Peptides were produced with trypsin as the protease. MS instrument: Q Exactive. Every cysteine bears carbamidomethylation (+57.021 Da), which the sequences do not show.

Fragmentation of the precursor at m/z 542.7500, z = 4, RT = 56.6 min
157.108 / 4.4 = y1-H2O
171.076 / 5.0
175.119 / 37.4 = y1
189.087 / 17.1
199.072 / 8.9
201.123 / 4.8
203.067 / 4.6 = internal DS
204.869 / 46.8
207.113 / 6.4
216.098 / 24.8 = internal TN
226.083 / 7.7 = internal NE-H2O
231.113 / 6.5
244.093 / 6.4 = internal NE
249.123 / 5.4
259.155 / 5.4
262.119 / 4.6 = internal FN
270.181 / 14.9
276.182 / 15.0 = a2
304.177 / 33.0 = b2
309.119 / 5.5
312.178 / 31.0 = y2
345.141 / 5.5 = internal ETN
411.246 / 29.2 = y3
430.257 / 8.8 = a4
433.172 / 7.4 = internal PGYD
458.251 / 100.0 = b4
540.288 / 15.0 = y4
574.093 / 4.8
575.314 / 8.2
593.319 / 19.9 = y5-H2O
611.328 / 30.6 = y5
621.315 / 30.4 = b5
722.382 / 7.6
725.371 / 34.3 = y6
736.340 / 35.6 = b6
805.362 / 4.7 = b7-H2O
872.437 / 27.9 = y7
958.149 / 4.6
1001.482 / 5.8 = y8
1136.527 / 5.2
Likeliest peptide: RFPGYDSETNEFNAEVHR (99%)
PTMs: none
Elemental formula: C94H134N28O32
Monoisotopic mass: 2166.9719 Da
Precursor error: -0.5 ppm
Cleavages seen: 12 of 17
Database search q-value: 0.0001
Order taken from the database: R1-F2, P3-G4, S7-N10